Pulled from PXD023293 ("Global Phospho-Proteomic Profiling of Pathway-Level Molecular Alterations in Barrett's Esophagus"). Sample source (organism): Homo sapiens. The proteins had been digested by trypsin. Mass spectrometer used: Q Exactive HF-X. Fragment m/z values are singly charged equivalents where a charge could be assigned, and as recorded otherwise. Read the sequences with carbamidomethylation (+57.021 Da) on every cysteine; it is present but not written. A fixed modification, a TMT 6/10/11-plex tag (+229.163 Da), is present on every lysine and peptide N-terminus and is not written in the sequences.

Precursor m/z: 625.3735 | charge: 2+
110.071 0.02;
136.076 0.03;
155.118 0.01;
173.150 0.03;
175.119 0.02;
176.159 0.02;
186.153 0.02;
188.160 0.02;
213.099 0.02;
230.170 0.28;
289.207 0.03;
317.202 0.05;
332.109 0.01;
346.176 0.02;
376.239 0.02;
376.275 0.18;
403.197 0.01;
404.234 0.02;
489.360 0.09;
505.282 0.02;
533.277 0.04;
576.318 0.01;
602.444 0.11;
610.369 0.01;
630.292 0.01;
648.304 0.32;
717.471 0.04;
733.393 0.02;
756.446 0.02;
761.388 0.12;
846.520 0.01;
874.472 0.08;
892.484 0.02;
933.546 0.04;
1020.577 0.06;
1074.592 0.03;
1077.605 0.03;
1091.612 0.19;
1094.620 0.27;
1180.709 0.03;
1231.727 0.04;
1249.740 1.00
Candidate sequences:
- SSEDIIK | favoured
- SSEDILK | outside chance
Precursor neutral mass: 1248.732 Da
Peak annotations (best match):
- p, 1249.74
- b4, 648.30
- whole tag, 230.17
- y1, 376.28
- b5, 761.39
- y3, 602.44
- y2, 489.36
- b6, 874.47
- b1, 317.20
- b3, 533.28
- y6, 933.55
- y4, 717.47
- a1, 289.21
- b2, 404.23
- a3, 505.28
- a2, 376.24
- a5, 733.39
- int(SED), 332.11
- y5, 846.52
- b4-H2O, 630.29